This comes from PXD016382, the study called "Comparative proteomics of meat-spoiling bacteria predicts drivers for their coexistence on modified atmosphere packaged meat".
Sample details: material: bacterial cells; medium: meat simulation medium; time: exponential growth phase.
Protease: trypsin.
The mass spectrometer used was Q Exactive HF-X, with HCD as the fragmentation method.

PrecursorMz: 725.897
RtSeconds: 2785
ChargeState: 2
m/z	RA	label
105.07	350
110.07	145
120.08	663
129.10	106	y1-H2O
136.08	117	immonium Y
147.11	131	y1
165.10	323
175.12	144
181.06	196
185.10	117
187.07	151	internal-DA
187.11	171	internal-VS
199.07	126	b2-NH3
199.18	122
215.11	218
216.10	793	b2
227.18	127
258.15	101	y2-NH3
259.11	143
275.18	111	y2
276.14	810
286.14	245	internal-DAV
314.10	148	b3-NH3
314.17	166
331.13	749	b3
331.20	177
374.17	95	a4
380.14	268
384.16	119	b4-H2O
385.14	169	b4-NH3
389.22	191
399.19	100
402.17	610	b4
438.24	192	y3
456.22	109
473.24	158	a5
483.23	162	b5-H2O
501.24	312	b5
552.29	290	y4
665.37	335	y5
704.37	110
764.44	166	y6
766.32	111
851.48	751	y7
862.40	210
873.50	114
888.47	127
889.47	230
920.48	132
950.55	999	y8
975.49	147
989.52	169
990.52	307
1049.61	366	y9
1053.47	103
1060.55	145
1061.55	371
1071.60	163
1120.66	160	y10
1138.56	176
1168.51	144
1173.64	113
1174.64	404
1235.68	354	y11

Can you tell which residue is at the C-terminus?
K, that is, lysine.

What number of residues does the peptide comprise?
It has 13 residues.

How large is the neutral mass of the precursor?
The value is 1449.779 Da, the product of (m/z − 1.00728) and 2.

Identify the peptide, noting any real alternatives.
{"SQDAVVSVLNYQK": "90%"}

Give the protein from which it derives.
Serine protease (CNY62_05420, A0A1D2LMJ5, Brochothrix thermosphacta), residues 108 to 120.